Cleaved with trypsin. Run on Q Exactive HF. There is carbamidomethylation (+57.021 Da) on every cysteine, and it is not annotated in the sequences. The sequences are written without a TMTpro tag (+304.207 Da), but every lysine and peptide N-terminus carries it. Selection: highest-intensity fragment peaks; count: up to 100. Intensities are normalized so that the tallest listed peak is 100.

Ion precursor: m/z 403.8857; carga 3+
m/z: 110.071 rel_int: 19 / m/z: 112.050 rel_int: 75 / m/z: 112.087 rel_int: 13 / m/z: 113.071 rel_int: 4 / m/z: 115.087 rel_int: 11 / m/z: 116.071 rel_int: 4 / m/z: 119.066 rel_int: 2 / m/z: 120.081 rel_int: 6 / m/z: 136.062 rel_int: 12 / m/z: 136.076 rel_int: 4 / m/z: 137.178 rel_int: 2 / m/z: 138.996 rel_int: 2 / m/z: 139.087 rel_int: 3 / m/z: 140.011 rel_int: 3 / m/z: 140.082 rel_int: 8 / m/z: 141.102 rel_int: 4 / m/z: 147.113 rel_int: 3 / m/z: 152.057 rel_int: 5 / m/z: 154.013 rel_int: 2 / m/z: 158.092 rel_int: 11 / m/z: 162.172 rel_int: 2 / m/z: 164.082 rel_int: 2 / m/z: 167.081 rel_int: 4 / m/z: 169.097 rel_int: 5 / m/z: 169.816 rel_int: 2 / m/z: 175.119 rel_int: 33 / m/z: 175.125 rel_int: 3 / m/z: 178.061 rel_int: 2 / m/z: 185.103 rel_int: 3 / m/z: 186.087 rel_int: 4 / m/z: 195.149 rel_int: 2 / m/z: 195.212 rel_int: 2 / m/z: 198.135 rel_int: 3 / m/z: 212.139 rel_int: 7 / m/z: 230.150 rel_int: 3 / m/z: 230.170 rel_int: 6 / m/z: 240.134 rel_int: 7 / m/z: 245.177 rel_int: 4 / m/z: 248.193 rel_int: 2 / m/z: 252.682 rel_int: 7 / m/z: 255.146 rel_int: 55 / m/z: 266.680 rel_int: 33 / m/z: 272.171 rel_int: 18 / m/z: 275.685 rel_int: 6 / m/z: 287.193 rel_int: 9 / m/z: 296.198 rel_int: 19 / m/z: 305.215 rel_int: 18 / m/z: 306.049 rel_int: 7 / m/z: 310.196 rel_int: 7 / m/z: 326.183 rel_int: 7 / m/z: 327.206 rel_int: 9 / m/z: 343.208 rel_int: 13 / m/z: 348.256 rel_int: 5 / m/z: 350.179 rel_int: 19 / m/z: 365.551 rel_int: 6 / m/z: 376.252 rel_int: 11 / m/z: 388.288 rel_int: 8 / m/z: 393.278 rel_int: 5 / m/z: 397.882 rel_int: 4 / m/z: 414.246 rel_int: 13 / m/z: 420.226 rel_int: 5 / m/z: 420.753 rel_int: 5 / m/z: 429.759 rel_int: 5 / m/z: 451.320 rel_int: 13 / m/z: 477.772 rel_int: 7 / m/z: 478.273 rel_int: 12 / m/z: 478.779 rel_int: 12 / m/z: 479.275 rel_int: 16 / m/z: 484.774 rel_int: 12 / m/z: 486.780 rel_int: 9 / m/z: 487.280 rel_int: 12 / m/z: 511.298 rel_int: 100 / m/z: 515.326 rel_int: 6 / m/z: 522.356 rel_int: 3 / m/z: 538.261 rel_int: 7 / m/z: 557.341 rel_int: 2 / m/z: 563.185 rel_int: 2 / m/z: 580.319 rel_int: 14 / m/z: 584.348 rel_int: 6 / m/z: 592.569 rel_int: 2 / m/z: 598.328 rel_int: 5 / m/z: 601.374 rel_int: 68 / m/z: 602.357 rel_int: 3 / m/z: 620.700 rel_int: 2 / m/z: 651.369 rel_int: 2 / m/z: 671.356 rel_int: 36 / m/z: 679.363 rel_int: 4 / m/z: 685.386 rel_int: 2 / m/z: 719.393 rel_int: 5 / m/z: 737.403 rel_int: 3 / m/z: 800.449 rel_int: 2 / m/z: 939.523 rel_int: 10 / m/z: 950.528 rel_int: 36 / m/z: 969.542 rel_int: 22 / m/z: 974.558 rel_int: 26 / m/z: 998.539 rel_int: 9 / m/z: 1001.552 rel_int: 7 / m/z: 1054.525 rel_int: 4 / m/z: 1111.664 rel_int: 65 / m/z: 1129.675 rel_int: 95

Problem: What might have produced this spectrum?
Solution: {"ARS(ph)PAAPR": 0.90}

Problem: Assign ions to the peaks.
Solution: 511.298 y5 | 601.374 b3-H3PO4 | 255.146 y2-NH3 | 671.356 a3 | 175.119 y1 | 266.680 b2²⁺ | 350.179 b3²⁺ | 305.215 tag ion | 272.171 y2 | 580.319 y6-H3PO4 | 414.246 y4 | 343.208 y3 | 112.087 imm. R-NH3 | 376.252 b1 | 158.092 y1-NH3 | 326.183 y3-NH3 | 240.134 int. PAA | 515.326 b2-NH3 | 420.753 b6-H3PO4²⁺ | 348.256 a1 | 397.882 parent-H2O³⁺

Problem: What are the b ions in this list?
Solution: b1, b2 and b3.

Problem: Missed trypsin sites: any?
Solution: 1 found, after R2.

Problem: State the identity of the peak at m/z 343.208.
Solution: Peak at m/z 343.208, assigned y3: the last 3 residues (APR), charge 1+.